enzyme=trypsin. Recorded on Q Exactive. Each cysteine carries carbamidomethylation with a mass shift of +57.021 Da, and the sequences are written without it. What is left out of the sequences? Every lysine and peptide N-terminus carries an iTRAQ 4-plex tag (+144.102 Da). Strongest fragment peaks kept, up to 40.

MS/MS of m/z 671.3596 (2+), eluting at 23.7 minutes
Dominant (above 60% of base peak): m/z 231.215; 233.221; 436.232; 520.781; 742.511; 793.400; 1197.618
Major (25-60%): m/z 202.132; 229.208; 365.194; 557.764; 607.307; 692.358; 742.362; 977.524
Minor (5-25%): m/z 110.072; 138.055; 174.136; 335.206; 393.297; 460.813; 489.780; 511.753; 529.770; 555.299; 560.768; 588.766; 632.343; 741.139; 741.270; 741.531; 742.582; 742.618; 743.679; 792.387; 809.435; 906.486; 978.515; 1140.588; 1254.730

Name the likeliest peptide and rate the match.
GYALTHGVHSR
P(correct): 0.99
Alternative assignments: -

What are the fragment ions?
793.400 -> y7; 436.232 -> b3; 977.524 -> y9; 365.194 -> b2; 692.358 -> y6; 202.132 -> b1; 555.299 -> y5; 110.072 -> imm(H); 906.486 -> y8; 1140.588 -> y10; 174.136 -> a1; 632.343 -> b5-H2O

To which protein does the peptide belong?
Bifunctional protein PutA (putA, A0AB74EAK9), residues 941 to 951 (other genes whose proteins hold it: 1).

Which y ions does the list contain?
y5, y6, y7, y8, y9 and y10.

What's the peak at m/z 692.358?
m/z 692.358, ion y6, the last 6 residues (HGVHSR), charge 1+.

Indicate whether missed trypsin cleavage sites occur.
Zero.